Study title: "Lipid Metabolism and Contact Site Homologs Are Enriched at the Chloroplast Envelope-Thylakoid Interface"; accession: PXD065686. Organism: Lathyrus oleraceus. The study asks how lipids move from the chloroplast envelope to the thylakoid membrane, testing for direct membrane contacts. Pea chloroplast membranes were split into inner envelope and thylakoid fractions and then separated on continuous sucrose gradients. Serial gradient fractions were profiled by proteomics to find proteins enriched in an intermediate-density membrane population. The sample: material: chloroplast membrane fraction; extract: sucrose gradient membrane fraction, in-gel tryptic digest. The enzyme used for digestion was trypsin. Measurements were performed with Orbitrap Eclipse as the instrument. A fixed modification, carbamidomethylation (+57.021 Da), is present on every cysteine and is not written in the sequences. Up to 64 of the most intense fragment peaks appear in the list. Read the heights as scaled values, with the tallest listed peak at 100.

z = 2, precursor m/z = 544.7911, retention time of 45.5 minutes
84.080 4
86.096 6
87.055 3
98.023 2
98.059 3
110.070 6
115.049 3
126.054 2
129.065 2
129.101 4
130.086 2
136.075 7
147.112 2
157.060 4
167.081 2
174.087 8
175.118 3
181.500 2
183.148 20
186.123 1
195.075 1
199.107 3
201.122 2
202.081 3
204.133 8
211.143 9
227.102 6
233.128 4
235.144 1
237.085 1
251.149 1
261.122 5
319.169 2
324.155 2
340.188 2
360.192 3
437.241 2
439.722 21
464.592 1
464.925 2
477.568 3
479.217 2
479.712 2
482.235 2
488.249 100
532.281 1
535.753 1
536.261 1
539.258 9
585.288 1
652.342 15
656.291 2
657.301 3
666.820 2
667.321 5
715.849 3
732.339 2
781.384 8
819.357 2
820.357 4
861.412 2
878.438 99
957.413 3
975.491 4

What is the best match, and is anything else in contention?
LPPELGYGSR
Probability: 99%
Competing matches: none close

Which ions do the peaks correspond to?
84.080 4 unassigned
86.096 6 immonium L/I
87.055 3 unassigned
98.023 2 unassigned
98.059 3 unassigned
110.070 6 unassigned
115.049 3 unassigned
126.054 2 unassigned
129.065 2 unassigned
129.101 4 unassigned
130.086 2 unassigned
136.075 7 immonium Y
147.112 2 unassigned
157.060 4 unassigned
167.081 2 unassigned
174.087 8 unassigned
175.118 3 y1
181.500 2 unassigned
183.148 20 a2
186.123 1 unassigned
195.075 1 unassigned
199.107 3 PE-CO internal
201.122 2 unassigned
202.081 3 unassigned
204.133 8 unassigned
211.143 9 b2
227.102 6 PE internal
233.128 4 unassigned
235.144 1 unassigned
237.085 1 unassigned
251.149 1 unassigned
261.122 5 unassigned
319.169 2 y3
324.155 2 PPE internal
340.188 2 PEL internal
360.192 3 unassigned
437.241 2 b4
439.722 21 y8++
464.592 1 unassigned
464.925 2 unassigned
477.568 3 unassigned
479.217 2 unassigned
479.712 2 unassigned
482.235 2 y4
488.249 100 y9++
532.281 1 unassigned
535.753 1 unassigned
536.261 1 unassigned
539.258 9 y5
585.288 1 unassigned
652.342 15 y6
656.291 2 unassigned
657.301 3 unassigned
666.820 2 unassigned
667.321 5 unassigned
715.849 3 unassigned
732.339 2 unassigned
781.384 8 y7
819.357 2 unassigned
820.357 4 unassigned
861.412 2 y8-NH3
878.438 99 y8
957.413 3 unassigned
975.491 4 y9

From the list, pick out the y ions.
y1, y3, y4, y5, y6, y7, y8 and y9.

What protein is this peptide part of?
peptidylprolyl isomerase (KIW84_072207, A0A9D4VMD4, Pisum sativum), residues 179 to 188.

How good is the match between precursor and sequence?
Against the calculated m/z of 544.7904, the error is +1.3 ppm.